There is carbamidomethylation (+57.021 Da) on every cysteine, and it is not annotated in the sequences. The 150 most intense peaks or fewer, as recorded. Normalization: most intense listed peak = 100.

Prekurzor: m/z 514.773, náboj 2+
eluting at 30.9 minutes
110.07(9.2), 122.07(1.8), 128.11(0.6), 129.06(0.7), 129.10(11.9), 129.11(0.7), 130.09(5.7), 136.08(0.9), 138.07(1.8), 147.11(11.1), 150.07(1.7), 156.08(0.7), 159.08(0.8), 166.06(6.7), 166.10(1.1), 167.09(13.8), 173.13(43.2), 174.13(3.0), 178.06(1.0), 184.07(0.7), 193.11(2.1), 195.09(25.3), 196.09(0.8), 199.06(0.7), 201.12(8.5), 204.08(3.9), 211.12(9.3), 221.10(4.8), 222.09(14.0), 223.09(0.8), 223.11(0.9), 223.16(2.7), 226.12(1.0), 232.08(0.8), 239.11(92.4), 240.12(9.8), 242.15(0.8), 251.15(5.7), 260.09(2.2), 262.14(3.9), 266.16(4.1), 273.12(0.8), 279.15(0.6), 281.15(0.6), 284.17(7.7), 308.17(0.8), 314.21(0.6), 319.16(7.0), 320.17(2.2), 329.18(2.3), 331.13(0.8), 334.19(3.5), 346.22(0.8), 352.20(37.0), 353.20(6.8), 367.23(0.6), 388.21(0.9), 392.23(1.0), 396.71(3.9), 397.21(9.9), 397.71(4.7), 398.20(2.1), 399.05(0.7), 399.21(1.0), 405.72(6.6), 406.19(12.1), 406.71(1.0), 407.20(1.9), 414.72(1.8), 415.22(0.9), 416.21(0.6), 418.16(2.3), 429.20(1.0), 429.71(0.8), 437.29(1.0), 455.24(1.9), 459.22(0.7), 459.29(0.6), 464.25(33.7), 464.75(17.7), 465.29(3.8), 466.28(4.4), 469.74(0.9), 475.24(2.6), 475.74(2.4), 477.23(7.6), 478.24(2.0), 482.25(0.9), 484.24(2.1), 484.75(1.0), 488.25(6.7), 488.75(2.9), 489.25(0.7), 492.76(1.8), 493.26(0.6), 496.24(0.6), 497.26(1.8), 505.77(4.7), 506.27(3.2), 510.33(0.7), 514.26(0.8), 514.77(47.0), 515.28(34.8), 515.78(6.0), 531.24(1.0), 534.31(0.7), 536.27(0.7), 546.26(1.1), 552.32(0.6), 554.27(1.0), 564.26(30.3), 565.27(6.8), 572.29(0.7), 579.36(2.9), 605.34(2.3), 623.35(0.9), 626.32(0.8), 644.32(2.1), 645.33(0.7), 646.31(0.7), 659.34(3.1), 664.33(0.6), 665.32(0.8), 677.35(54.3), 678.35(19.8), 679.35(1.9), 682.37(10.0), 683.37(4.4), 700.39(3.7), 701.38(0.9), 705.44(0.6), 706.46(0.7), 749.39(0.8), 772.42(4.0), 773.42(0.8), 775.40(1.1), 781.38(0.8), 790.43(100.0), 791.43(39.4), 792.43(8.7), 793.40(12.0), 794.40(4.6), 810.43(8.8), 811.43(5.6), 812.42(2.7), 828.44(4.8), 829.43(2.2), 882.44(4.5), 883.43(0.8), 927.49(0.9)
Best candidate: THLLSASGDK (prob. 0.99)
Mods: none
Molecular formula: C43H73N13O16
Monoisotopic mass: 1027.5298 Da
From protein: WD repeat-containing protein 1 (WDR1, O75083)
Taxon: Homo sapiens
Observed mass: 1027.531 Da
Order not shown by the fragments: none
Matched peaks:
790.43	y(8)
239.11	b(2)
677.35	y(7)
514.77	prec^2
173.13	internal LS-28
791.43	y(8) 13C
352.20	b(3)
515.28	prec^2 13C
464.25	y(9)^2
564.26	y(6)
678.35	y(7) 13C
464.75	y(9)^2 13C
406.19	y(4)
129.10	y(1)-18
147.11	y(1)
240.12	b(2) 13C
211.12	a(2)
110.07	Imm-H
792.43	y(8) 13C2
201.12	internal LS
477.23	y(5)
319.16	y(3)
353.20	b(3) 13C
565.27	y(6) 13C
515.78	prec^2 13C2
251.15	internal HL
130.09	y(1)-17
221.10	b(2)-18
505.77	prec-18^2
882.44	b(9)
772.42	y(8)-18
262.14	y(2)
334.19	b(3)-18
506.27	prec-18^2 13C
659.34	y(7)-18
174.13	internal LS-28 13C
223.16	internal HL-28
605.34	b(6)-18
260.09	internal SGD
320.17	y(3) 13C
478.24	y(5) 13C
407.20	y(4) 13C
679.35	y(7) 13C2
455.24	y(9)-18^2
546.26	y(6)-18
623.35	b(6)
927.49	y(9)
331.13	internal ASGD
749.39	b(8)-18
159.08	internal SA
773.42	y(8)-18 13C
534.31	b(5)-18
459.22	y(5)-18
552.32	b(5)
314.21	internal LLS

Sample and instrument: This one is from Homo sapiens. Which fragmentation method? HCD.